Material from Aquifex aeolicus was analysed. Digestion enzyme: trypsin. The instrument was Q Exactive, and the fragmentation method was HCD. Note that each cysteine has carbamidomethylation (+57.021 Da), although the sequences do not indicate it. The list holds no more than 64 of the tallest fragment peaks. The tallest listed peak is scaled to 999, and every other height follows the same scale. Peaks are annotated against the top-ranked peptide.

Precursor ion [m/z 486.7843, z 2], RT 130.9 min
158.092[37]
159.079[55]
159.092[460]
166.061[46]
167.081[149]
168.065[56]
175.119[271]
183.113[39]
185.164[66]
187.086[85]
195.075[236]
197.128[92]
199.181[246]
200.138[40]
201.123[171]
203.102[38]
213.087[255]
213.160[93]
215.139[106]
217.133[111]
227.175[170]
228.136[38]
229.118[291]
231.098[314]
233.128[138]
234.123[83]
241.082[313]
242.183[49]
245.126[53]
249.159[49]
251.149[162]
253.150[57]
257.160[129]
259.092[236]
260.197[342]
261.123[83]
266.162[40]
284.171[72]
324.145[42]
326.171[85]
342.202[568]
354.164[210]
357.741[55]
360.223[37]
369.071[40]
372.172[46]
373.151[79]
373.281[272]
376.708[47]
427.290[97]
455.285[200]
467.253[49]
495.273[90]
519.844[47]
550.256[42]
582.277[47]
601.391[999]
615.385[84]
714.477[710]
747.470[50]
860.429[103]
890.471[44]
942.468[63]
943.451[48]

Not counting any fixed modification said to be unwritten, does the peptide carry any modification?
No, there is none to report.

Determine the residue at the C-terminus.
Lysine, written K.

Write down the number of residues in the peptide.
The peptide has 8 residues.

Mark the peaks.
a2 at 231.10, b2-H2O at 241.08, y2-H2O at 242.18, b2 at 259.09, y2 at 260.20, internal LLD at 342.20, b3-H2O at 354.16, y6++ at 357.74, b3 at 372.17, y3 at 373.28, internal LLDL at 455.29, b4-H2O at 467.25, b5-H2O at 582.28, y5 at 601.39, y6 at 714.48

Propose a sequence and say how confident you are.
EELLDLLK (prob. 85%)

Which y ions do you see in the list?
y2, y3, y5 and y6.

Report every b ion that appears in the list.
b2 and b3.